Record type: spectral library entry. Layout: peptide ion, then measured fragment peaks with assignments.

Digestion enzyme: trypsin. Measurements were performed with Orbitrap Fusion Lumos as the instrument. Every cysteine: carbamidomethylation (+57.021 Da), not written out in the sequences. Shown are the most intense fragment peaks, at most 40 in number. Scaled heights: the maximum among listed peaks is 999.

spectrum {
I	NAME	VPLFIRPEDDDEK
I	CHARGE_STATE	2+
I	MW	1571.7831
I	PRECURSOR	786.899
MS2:
129.102 288 (y1-H2O+)
130.086 180 (y1-NH3+)
136.076 384
147.113 398 (y1+)
169.133 125 (a2+)
183.149 114 (int. PL-CO)
197.128 140 (b2+)
211.144 94 (int. PL)
235.144 67
258.144 282 (y2-H2O+)
276.155 249 (y2+)
292.166 119
310.176 999
310.211 61 (b3+)
350.116 109
358.211 86 (int. PLF)
378.111 623
391.181 83 (y3+)
409.243 176
449.184 344
477.179 602
506.208 84 (y4+)
726.467 69 (b6+)
847.329 98 (y7+)
968.519 53
988.432 82
1003.424 57 (y8+)
1067.586 140 (b9+)
1083.546 70
1101.517 91
1116.518 71 (y9+)
1182.612 127 (b10+)
1198.572 287
1245.568 61 (y10-H2O+)
1263.582 251 (y10+)
1297.639 421 (b11+)
1327.612 111
1376.665 239 (y11+)
1426.678 67 (b12+)
1473.719 841 (y12+)
}
Probability: 99%

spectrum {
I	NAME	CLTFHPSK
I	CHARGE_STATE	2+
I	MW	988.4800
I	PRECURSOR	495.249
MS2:
101.071 69
110.071 331 (immonium H)
129.102 277 (y1-H2O+)
130.086 77 (y1-NH3+)
133.043 236 (a1+)
147.113 165 (y1+)
155.117 92
183.112 179
201.123 205
226.118 112 (y4-NH3++)
229.099 110
229.118 104
234.145 122 (y2+)
235.119 108 (int. HP)
244.093 68
246.099 65
246.126 999 (a2+)
261.156 227
274.122 149 (b2+)
313.187 81 (y3-H2O+)
331.196 652 (y3+)
357.161 78 (b3-H2O+)
373.135 83
374.241 122
375.168 97 (b3+)
386.182 416 (int. TFH)
450.243 118 (y4-H2O+)
468.254 158 (y4+)
502.178 145
503.281 136
615.323 88 (y5+)
632.317 159
716.373 533 (y6+)
739.353 116
743.358 201
760.381 274
852.430 65
858.384 72
860.524 102
875.409 677
}
Probability: 99%

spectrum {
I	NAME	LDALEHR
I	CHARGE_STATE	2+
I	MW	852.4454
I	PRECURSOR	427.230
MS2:
110.071 154 (immonium H)
129.102 329
130.086 186
141.066 104
147.112 279
157.133 179
175.119 559 (y1+)
183.113 193
186.087 122
187.143 144
197.128 574
201.123 333 (a2+)
218.149 367
222.123 102
225.098 109
225.124 104
229.118 520 (b2+)
243.108 110
295.154 122 (y2-NH3+)
300.155 151 (b3+)
312.177 719 (y2+)
314.146 133
317.217 138
410.202 97
420.200 249
441.219 434 (y3+)
445.277 112
514.302 111
538.257 144
542.293 99
549.246 201
554.303 334 (y4+)
559.319 236
613.334 101
625.342 904 (y5+)
630.353 274
636.276 168
638.277 163
740.366 999 (y6+)
830.450 219
}
Probability: 99%

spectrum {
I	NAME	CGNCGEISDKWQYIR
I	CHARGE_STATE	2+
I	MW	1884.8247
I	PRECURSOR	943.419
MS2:
127.050 95
129.102 57
133.043 242 (a1+)
175.119 326 (y1+)
190.064 95 (a2+)
218.058 252 (b2+)
270.054 91
275.081 74 (int. NC)
281.087 81
287.080 75
288.203 126 (y2+)
310.408 61
315.076 110 (b3-NH3+)
332.101 487 (b3+)
347.101 182 (int. CGE)
349.127 176
441.118 102
451.264 214 (y3+)
492.134 126 (b4+)
552.155 62
579.321 309 (y4+)
633.178 77
661.170 74 (b6-NH3+)
678.194 67 (b6+)
737.311 57
765.401 455 (y5+)
777.872 63 (y12++)
876.478 74 (y6-NH3+)
893.498 883 (y6+)
934.422 75 (precursor-H2O++)
934.908 98 (precursor-NH3++)
1008.522 150 (y7+)
1078.542 60 (y8-NH3+)
1095.557 999 (y8+)
1208.635 591 (y9+)
1337.676 168 (y10+)
1394.708 619 (y11+)
1554.738 147 (y12+)
1555.717 82
1885.817 377 (precursor+)
}
Probability: 99%

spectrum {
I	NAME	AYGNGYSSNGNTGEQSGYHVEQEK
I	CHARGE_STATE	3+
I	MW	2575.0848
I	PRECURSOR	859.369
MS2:
130.085 88 (y1-NH3+)
136.076 999 (immonium Y)
147.112 134 (y1+)
172.071 138 (int. GN)
193.096 82
207.113 855 (a2+)
229.093 162 (int. GNG)
235.107 292 (b2+)
255.109 83
258.145 100 (y2-H2O+)
276.155 103 (y2+)
283.105 91
290.116 87
292.129 84 (b3+)
335.135 114 (int. YGN)
347.135 264
360.137 128
361.151 130
375.129 94
386.203 110 (y3-H2O+)
387.188 94 (y3-NH3+)
404.214 95 (y3+)
418.172 128
446.165 145 (b5-NH3+)
510.199 107
515.247 160 (y4-H2O+)
533.257 428 (y4+)
581.241 110
632.324 328 (y5+)
746.340 119 (y13++)
769.386 457 (y6+)
932.427 98
989.465 267 (y8+)
1076.500 323 (y9+)
1077.490 121
1187.526 153 (y10-NH3+)
1204.548 101 (y10+)
1390.612 320 (y12+)
1662.740 160 (y15+)
1950.827 176 (y18+)
}
Probability: 99%

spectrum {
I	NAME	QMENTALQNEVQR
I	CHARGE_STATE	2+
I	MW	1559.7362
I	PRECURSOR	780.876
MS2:
102.055 82 (immonium E)
167.081 312
175.119 221 (y1+)
184.108 298
214.101 196
215.084 90
216.098 106 (int. NT)
226.082 71 (int. EN-H2O)
232.111 207 (a2+)
242.095 205 (b2-H2O+)
243.079 141 (b2-NH3+)
244.093 82 (int. EN)
244.129 232
260.106 140 (b2+)
303.177 187 (y2+)
327.129 88
361.150 71 (a3+)
371.137 125 (b3-H2O+)
389.147 187 (b3+)
402.245 208 (y3+)
485.176 71 (b4-H2O+)
531.288 128 (y4+)
569.201 400
587.212 194 (b5-NH3+)
613.226 87
640.237 122
645.330 452 (y5+)
657.255 94
755.378 86 (y6-H2O+)
756.365 204 (y6-NH3+)
773.389 739 (y6+)
886.472 999 (y7+)
957.509 840 (y8+)
1058.557 456 (y9+)
1155.577 158 (y10-NH3+)
1172.600 491 (y10+)
1284.620 152 (y11-NH3+)
1301.641 630 (y11+)
1525.704 228
1542.730 567
}
Probability: 99%